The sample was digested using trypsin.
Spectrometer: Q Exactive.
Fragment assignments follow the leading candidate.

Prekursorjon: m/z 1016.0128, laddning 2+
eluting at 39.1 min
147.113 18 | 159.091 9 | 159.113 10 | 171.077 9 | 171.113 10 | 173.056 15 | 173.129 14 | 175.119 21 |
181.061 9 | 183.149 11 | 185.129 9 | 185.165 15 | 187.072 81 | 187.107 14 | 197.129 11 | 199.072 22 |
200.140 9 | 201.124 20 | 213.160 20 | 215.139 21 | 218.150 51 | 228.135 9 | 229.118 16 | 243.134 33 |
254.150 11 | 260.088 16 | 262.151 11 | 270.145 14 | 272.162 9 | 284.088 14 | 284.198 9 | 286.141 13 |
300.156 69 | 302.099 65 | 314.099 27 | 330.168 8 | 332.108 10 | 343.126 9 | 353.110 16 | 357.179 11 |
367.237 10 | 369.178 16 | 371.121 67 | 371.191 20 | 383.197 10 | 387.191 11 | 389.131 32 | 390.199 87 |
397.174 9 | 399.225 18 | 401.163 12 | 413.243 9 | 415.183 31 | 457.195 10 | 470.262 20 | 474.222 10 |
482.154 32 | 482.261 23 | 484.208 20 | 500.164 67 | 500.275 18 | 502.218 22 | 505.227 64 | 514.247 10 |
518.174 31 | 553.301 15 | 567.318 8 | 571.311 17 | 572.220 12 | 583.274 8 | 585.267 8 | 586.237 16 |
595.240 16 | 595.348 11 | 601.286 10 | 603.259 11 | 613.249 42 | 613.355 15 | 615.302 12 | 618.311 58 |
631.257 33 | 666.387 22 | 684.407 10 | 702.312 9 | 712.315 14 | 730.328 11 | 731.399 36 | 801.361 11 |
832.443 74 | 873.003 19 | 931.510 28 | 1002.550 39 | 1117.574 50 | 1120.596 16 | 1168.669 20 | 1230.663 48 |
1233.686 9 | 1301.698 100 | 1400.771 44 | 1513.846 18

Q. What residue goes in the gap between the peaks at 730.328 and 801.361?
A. The interval measures 71.033 and matches alanine (A), residue mass 71.037.

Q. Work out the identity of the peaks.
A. 147.113 -> y1, 171.113 -> int. VA, 173.056 -> int. DG, 185.129 -> int. AL, 185.165 -> int. LV-28, 187.072 -> int. GE, 197.129 -> int. TL-18, 199.072 -> b2-18, 200.140 -> y2-18, 201.124 -> y2-17, 213.160 -> int. LV, 215.139 -> int. TL, 218.150 -> y2, 229.118 -> int. LD, 243.134 -> int. EL, 254.150 -> int. AVT-18, 260.088 -> int. SDG, 272.162 -> int. AVT, 284.088 -> int. DGE-18, 284.198 -> int. LVA, 286.141 -> int. DAV, 300.156 -> int. GEL, 302.099 -> int. DGE, 314.099 -> b3-18, 332.108 -> b3, 371.121 -> b4-18, 371.191 -> int. ALDA, 387.191 -> int. DAVT, 389.131 -> b4, 390.199 -> y4, 399.225 -> int. GELV, 413.243 -> int. ELVA, 415.183 -> int. DGEL, 500.164 -> b5-18, 505.227 -> y5, 518.174 -> b5, 601.286 -> y6-17, 603.259 -> a6, 613.249 -> b6-18, 618.311 -> y6, 631.257 -> b6, 712.315 -> b7-18, 730.328 -> b7, 731.399 -> y7, 801.361 -> b8, 832.443 -> y8, 931.510 -> y9, 1002.550 -> y10, 1117.574 -> y11, 1230.663 -> y12, 1301.698 -> y13, 1400.771 -> y14, 1513.846 -> y15

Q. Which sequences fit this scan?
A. ESDGELVALDAVTLLDGDAK
Reliability: 99%

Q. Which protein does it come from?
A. ATP-citrate lyase, beta subunit (aclB, A0A0K2G827), residues 196 to 215.

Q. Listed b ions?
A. b3, b4, b5, b6, b7 and b8.

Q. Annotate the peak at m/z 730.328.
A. Ion: b7. m/z: 730.328. Corresponds to the first 7 residues (ESDGELV), charge 1+.